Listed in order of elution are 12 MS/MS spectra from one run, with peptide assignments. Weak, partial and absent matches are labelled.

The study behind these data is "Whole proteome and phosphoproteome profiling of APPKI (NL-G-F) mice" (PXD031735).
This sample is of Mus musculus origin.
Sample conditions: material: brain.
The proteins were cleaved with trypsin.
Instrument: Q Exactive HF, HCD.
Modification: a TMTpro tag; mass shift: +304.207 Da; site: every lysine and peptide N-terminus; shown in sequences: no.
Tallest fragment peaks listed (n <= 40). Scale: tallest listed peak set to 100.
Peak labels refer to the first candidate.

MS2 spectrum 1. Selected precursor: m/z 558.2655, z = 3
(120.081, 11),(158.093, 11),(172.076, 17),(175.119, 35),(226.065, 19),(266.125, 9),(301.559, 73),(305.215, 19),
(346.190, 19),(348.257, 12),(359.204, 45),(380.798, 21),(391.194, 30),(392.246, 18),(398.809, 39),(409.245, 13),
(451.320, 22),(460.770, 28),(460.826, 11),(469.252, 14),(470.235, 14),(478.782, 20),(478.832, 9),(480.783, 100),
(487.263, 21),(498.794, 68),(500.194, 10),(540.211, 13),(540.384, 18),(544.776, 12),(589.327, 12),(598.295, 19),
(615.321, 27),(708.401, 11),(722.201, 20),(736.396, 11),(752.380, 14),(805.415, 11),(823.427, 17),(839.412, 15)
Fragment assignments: 120.08 Imm-F | 158.09 y1-NH3+ | 175.12 y1+ | 305.22 intact tag | 359.20 y3+ | 392.25 b1+ | 469.25 y4-H2O+ | 470.24 y4-NH3+ | 487.26 y4+ | 544.78 b7-H3PO4++ | 589.33 b3-H3PO4+ | 598.30 y5-NH3+ | 615.32 y5+ | 736.40 b4-H3PO4+ | 752.38 y6+ | 823.43 b5-H3PO4+ | 839.41 y7+
Interpretation: SQS[+79.9663]FSHQQPSR (95%)
Modifications: phosphorylation on S3 | Molecular formula: C61[13C]7H107N20[15N]2O25P | Protein match: Trafficking protein particle complex subunit 14 (Trappc14, Q3UTZ3) | Protein positions: 515-525

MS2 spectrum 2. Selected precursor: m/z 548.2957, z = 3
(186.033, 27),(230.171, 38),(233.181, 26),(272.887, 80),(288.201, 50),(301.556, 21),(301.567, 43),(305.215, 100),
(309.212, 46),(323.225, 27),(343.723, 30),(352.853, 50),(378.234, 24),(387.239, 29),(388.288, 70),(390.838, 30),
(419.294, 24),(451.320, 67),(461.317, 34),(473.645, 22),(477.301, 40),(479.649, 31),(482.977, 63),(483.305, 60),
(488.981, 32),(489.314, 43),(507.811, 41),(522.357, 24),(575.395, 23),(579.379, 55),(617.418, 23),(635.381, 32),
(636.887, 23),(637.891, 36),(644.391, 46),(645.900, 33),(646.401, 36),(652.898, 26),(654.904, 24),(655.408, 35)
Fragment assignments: 305.22 intact tag | 309.21 b2++ | 343.72 b3-H3PO4++ | 451.32 y1+ | 461.32 b1+ | 522.36 y2+ | 579.38 y3+ | 617.42 b2+
Interpretation: RRS[+79.9663]S[+79.9663]IGAK (80%)

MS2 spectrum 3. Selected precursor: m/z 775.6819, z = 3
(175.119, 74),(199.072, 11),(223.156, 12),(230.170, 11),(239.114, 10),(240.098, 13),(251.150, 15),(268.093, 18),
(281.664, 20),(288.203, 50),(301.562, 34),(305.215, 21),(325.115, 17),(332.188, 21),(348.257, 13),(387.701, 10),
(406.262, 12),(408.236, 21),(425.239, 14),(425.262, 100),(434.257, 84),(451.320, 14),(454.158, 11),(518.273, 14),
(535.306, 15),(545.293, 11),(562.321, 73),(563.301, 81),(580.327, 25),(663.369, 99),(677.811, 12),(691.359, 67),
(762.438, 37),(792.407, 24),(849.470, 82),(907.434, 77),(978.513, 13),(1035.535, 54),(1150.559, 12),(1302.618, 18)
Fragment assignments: 175.12 y1+ | 223.16 internal HI-CO | 239.11 internal TH | 251.15 internal HI | 281.66 y4++ | 288.20 y2+ | 305.22 intact tag | 332.19 y5++ | 406.26 a1+ | 408.24 y3-NH3+ | 425.24 y7++ | 425.26 y3+ | 434.26 b1+ | 518.27 y9++ | 535.31 a2+ | 545.29 b2-H2O+ | 562.32 y4+ | 563.30 b2+ | 663.37 y5+ | 691.36 b3+ | 762.44 y6+ | 792.41 b4+ | 849.47 y7+ | 907.43 b5+ | 978.51 y8+ | 1035.54 y9+ | 1150.56 y10+
Interpretation: EEQTDTS[+79.9663]DGESVTHHIR (60%); else EEQTDT[+79.9663]SDGESVTHHIR (40%)
Positional isomers that this scan does not fully resolve.
Protein match: Guanine nucleotide-binding protein-like 1 (Gnl1, P36916) | Protein positions: 45-61

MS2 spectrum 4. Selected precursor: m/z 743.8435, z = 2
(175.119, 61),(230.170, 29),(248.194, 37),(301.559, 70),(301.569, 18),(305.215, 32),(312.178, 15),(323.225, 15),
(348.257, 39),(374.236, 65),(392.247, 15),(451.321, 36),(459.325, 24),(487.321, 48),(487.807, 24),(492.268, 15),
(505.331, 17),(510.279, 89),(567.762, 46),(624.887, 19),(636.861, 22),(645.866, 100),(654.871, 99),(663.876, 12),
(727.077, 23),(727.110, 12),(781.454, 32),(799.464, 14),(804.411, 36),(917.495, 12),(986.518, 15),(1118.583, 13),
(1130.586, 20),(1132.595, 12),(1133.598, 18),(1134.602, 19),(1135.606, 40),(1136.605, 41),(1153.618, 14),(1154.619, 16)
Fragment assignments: 175.12 y1+ | 305.22 intact tag | 312.18 y2+ | 487.32 b2-H3PO4+ | 492.27 y4-H2O+ | 510.28 y4+ | 804.41 y7-H3PO4+ | 917.50 y8-H3PO4+
Interpretation: S[+79.9663]LPQS[+79.9663]PTHR (65%); else S[+79.9663]LPQSPT[+79.9663]HR (15%)
Positional isomers that this scan does not fully resolve.
Protein match: Caskin-1 (Caskin1, Q6P9K8) | Protein positions: 824-832

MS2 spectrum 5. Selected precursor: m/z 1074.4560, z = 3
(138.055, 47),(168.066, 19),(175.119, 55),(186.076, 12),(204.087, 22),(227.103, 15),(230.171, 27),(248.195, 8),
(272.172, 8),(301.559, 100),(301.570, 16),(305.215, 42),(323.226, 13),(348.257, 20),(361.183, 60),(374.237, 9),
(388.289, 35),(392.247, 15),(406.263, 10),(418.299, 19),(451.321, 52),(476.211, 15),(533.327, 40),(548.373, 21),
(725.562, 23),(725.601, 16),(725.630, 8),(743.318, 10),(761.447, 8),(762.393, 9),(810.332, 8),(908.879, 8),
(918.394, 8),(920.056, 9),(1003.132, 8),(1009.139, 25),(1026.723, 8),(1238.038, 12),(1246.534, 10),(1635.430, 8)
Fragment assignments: none made
Interpretation: no reliable match

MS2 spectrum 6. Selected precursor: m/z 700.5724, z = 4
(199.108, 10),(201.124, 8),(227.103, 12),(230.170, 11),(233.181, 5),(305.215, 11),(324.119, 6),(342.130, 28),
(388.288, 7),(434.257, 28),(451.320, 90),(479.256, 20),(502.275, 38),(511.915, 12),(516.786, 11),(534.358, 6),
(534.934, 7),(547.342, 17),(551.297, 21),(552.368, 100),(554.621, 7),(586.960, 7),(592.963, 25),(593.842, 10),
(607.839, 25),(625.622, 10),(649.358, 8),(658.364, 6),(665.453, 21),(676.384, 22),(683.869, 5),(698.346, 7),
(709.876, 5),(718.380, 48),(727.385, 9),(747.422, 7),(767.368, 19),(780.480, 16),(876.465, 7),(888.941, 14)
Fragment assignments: 305.22 intact tag | 434.26 b1+ | 451.32 y1+ | 516.79 b6++ | 547.34 b2+ | 551.30 b7-H3PO4++ | 876.47 b5+
Interpretation: EIDVDRS[+79.9663]GTMNSY[+79.9663]EMRK (30%); else EIDVDRS[+79.9663]GTMNS[+79.9663]YEMRK (15%); else EIDVDRS[+79.9663]GT[+79.9663]MNSYEMRK (10%); else EIDVDRSGTMNS[+79.9663]Y[+79.9663]EMRK (5%)
Positional isomers that this scan does not fully resolve.

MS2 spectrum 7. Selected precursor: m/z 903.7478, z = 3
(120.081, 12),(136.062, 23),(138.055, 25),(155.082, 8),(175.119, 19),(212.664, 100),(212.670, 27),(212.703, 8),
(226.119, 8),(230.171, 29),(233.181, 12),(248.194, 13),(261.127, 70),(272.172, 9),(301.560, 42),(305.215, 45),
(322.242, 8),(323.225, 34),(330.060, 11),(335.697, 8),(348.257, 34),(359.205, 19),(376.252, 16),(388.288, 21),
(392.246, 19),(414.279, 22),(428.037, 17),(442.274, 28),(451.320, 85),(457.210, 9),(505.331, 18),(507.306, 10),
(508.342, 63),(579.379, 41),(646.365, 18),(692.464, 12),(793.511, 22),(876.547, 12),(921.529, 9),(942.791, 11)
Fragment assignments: 120.08 Imm-F | 305.22 intact tag | 414.28 a1+ | 442.27 b1+ | 451.32 y1+ | 508.34 y2+ | 579.38 y3+ | 646.37 b3+ | 692.46 y4+ | 793.51 y5+ | 876.55 y6-CH4SO+
Interpretation: HFGSS[+79.9663]SETFS[+79.9663]THM[+15.9949]TLAGK (10%); else HFGS[+79.9663]SSETFS[+79.9663]THM[+15.9949]TLAGK (10%); else HFGSS[+79.9663]S[+79.9663]ETFSTHM[+15.9949]TLAGK (10%); else HFGSSS[+79.9663]ETFS[+79.9663]THM[+15.9949]TLAGK (5%)
Positional isomers that this scan does not fully resolve.

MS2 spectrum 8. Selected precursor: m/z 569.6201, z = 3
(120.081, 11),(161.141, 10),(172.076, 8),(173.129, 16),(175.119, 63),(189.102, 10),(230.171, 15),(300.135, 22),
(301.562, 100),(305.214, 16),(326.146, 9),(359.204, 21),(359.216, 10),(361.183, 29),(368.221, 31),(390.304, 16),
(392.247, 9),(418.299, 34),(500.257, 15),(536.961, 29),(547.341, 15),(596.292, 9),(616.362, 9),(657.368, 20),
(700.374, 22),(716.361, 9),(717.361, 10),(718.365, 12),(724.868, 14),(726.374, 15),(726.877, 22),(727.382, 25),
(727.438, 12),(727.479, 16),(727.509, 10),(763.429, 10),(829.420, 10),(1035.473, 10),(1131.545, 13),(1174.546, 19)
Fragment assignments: 120.08 Imm-F | 175.12 y1+ | 305.21 intact tag | 359.20 y6++ | 361.18 y3+ | 390.30 a1+ | 418.30 b1+ | 500.26 y4-NH3+ | 536.96 parent-H3PO4+++ | 547.34 b2+ | 596.29 y10-H3PO4++ | 616.36 b3-H3PO4+ | 700.37 y6-NH3+ | 763.43 b4-H3PO4+ | 829.42 y7-NH3+
Interpretation: LES[+79.9663]FESLRGER (95%)
Modifications: phosphorylation on S3 | Molecular formula: C64[13C]7H117N18[15N]2O26P | Protein match: Rho guanine nucleotide exchange factor 2 (Arhgef2, Q60875) | Protein positions: 644-654

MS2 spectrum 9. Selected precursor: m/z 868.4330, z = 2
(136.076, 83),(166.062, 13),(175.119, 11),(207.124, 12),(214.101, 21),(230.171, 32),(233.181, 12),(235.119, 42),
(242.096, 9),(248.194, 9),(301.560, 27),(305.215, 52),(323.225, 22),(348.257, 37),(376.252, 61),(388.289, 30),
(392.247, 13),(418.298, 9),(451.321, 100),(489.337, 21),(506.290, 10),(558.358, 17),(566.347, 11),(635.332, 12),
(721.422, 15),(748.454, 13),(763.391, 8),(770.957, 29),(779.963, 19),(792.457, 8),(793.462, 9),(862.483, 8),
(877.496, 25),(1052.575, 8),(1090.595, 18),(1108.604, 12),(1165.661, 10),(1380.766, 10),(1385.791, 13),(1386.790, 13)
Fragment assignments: 136.08 Imm-Y | 305.22 intact tag | 348.26 a1+ | 376.25 b1+ | 451.32 y1+ | 489.34 b2+ | 558.36 b3-H3PO4+ | 566.35 y2+ | 721.42 b4-H3PO4+ | 748.45 y4-H3PO4+ | 792.46 b5-H3PO4+
Interpretation: ALS[+79.9663]YAS[+79.9663]LDK (99%)
Modifications: phosphorylation on S3 and phosphorylation on S6 | Molecular formula: C59[13C]14H122N12[15N]4O27P2 | Protein match: Rapamycin-insensitive companion of mTOR (Rictor, Q6QI06) | Protein positions: 1382-1390

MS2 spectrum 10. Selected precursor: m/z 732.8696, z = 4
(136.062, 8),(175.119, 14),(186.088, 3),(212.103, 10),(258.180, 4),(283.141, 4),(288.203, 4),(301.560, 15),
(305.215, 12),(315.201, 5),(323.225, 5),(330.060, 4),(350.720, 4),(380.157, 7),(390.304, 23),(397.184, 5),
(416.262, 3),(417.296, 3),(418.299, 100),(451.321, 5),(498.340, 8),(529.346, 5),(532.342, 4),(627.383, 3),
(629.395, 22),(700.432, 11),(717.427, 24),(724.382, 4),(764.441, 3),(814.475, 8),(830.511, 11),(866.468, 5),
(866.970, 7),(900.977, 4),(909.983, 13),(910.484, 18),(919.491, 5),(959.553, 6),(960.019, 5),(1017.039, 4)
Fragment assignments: none made
Interpretation: unassigned

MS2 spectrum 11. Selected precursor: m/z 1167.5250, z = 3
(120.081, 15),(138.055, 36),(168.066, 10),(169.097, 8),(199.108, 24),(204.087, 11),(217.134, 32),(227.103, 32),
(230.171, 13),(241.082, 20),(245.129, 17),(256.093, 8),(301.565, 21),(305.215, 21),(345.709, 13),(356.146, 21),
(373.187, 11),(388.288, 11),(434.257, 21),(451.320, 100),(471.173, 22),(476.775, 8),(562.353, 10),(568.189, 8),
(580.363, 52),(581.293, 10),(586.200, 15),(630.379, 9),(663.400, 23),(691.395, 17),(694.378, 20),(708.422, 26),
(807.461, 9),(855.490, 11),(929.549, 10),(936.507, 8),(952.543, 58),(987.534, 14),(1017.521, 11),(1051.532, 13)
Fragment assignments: none made
Interpretation: none found

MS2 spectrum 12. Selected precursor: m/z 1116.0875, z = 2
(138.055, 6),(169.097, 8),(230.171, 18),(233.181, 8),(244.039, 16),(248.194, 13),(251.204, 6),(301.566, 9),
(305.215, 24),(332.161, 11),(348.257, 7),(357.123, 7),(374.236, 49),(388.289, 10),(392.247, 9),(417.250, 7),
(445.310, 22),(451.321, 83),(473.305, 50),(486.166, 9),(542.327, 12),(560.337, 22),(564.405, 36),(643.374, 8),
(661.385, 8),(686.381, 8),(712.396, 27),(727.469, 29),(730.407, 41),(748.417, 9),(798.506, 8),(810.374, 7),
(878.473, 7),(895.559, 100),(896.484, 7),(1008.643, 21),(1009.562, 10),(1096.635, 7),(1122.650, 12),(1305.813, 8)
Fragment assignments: 169.10 internal PA | 305.22 intact tag | 332.16 internal PAY | 451.32 y1+ | 473.31 b2-H3PO4+ | 560.34 b3-H3PO4+ | 564.41 y2+ | 661.39 b4-H3PO4+ | 727.47 y3+ | 798.51 y4+ | 895.56 y5+ | 1008.64 y6+ | 1305.81 y9+
Interpretation: S[+79.9663]VSTS[+79.9663]PSILPAYLK (65%); else SVS[+79.9663]TS[+79.9663]PSILPAYLK (15%); else S[+79.9663]VSTSPS[+79.9663]ILPAYLK (15%)
Positional isomers that this scan does not fully resolve.
Protein match: G protein-regulated inducer of neurite outgrowth 3 (Gprin3, Q8BWS5) | Protein positions: 323-336